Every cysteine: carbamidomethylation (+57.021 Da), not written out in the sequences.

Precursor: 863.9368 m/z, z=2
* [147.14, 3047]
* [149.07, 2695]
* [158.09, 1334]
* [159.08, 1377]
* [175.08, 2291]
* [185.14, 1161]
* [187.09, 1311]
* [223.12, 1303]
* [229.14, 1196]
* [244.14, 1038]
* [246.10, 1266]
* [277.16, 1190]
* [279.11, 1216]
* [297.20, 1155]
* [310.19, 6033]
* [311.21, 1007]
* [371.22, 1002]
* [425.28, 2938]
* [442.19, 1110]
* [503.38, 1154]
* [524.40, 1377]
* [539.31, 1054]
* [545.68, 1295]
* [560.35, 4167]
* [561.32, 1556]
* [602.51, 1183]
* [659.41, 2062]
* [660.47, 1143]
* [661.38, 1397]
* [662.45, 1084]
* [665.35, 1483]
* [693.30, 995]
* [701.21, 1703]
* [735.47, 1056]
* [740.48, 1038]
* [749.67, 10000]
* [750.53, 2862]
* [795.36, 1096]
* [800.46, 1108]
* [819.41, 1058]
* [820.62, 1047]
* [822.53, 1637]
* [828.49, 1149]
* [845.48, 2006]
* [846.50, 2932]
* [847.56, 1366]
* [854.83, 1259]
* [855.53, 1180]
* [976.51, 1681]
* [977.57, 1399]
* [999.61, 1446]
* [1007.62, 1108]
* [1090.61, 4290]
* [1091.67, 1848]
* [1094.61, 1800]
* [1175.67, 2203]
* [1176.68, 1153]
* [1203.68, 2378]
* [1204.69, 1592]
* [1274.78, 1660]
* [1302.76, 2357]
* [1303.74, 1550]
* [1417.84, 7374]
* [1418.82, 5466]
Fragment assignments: 147.14 -> y1 +K, 310.19 -> y2 +Y, 425.28 -> y3 +D, 524.40 -> y4 +V, 277.16 -> b2 +YL, 661.38 -> b5 +IRD, 976.51 -> b8 +GEE, 1090.61 -> b9 +N, 1203.68 -> b10 +I, 602.51 -> b10++, 1302.76 -> b11 +V, 1417.84 -> b12 +D, 1175.67 -> a10, 1274.78 -> a11, 1091.67 -> b9 isotope, 1204.69 -> b10 isotope, 1303.74 -> b11 isotope, 1418.82 -> b12 isotope
Candidates:
1) YLIRDGEENIVDYK (0.99)
Theoretical neutral mass: 1725.8574 Da
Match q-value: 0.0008
Precursor neutral mass: 1725.859 Da
Order taken from the database: Y1-L2, I3-D5, G6-E8

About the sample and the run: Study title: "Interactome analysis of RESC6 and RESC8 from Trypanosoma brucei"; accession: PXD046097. Organism of origin: Trypanosoma brucei. Conditions of this sample: strain: procyclic form 29-13; material: mitochondrial extract; extract: streptavidin pulldown of biotinylated proteins; genotype: RESC6-TurboID, RESC14 RNAi. The peptides come from proteins digested with trypsin. Instrument = Orbitrap Fusion Lumos; fragmentation = HCD. Fragments were measured at unit resolution, so match them within 0.5 m/z.